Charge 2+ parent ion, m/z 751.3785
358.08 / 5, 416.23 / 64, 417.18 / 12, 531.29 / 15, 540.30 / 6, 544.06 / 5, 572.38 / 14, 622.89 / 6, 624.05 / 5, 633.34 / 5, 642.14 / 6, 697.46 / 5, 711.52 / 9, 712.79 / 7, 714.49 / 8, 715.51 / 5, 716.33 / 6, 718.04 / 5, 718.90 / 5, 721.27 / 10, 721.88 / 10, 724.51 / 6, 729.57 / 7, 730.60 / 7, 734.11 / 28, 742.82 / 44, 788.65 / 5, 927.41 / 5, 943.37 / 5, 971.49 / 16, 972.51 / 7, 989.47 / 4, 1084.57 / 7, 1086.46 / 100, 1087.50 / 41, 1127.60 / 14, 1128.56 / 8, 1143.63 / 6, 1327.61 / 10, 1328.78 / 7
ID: [Carbamidomethyl]-YHSIRQEDLQR 60% / YH[Carbamidomethyl]SIRQEDLQR 15%
Precursor neutral mass: 1500.742 Da
Peak annotations (top candidate): 1086.46: b8, 416.23: y3, 742.82: parent-H2O++, 1087.50: b8 M+1, 971.49: b7, 531.29: y4, 1127.60: y9-NH3, 1327.61: b10, 1128.56: y9-NH3 M+1, 714.49: b5, 972.51: b7 M+1, 1328.78: b10 M+1, 540.30: b4-H2O, 358.08: b2, 943.37: a7, 927.41: y7-NH3, 697.46: b5-NH3

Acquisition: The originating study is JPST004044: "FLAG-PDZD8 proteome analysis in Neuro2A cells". Species sampled: Mus musculus. Experimental condition: strain: Neuro2A; material: cells; extract: FLAG immunoprecipitate. The digestion used trypsin. The instrument used was LTQ Orbitrap. MS2 resolution: low (0.5 m/z tolerance).